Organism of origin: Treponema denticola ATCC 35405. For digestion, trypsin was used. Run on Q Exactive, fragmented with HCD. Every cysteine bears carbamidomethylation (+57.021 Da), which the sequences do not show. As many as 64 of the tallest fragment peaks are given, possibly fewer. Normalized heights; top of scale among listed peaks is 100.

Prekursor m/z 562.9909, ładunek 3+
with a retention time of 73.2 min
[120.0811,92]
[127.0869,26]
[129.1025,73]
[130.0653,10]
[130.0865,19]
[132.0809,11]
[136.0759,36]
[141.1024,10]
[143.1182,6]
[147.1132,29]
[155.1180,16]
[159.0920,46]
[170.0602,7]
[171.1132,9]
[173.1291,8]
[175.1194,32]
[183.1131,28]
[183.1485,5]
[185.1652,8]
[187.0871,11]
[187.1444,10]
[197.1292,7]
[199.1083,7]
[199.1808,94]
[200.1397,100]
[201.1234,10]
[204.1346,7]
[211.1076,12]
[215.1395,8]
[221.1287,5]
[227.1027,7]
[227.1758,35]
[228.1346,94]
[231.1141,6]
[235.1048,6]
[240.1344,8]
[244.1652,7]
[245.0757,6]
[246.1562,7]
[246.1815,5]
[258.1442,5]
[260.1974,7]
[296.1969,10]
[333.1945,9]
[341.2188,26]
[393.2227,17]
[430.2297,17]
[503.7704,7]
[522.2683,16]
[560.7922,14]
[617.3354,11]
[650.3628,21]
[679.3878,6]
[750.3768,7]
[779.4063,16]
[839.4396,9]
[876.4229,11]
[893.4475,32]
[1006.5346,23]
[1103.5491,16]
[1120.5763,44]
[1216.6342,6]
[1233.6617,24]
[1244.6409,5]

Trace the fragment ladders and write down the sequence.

Precursor neutral mass is 1685.951 Da (m/z 562.9909, charge state 3+).

y-ion ladder, read starting at the C-terminus, from H2O plus a proton (19.018):
y1 175.1194: +156.1016 = R
y2 246.1562: +71.0368 = A
y3 393.2227: +147.0665 = F
y4 522.2683: +129.0456 = E
y5 650.3628: +128.0945 = K
y6 779.4063: +129.0435 = E
y7 893.4475: +114.0412 = N
y8 1006.5346: +113.0871 = L/I
y9 1120.5763: +114.0417 = N
y10 1233.6617: +113.0854 = L/I
Last y -> MH+ (whole peptide): 453.30 = unidentified residues

b fragments, read from the N-terminus, starting with one proton (1.007):
b2 227.1758: +226.1685 = possibly L/I + L/I
b3 341.2188: +114.0430 = N

Given the precursor mass, the b ion at 341.2188 and the y ion at 1233.6617 break bonds that are 113.08 apart: L/I

Partial sequence: {226.1685}NLLNLNEKEFAR. Read L as L or I.

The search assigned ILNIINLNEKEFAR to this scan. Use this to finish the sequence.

226.1685 Da is IL, whose residues add up to 226.168.
Its calculated mass is 1685.946 Da, and the precursor gives 1685.951.

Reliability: 99%
Fragment matches: 175.1194 [y1+], 246.1562 [y2+], 393.2227 [y3+], 522.2683 [y4+], 650.3628 [y5+], 779.4063 [y6+], 893.4475 [y7+], 1006.5346 [y8+], 503.7704 [y8++], 1120.5763 [y9+], 560.7922 [y9++], 1233.6617 [y10+], 617.3354 [y10++], 227.1758 [b2+], 341.2188 [b3+], 876.4229 [y7-NH3+], 1103.5491 [y9-NH3+], 1216.6342 [y10-NH3+], 199.1808 [a2+], 200.1397 [int(LN-CO)], 228.1346 [int(LN)], 240.1344 [int(EK-H2O)], 258.1442 [int(EK)], 120.0811 [imm F]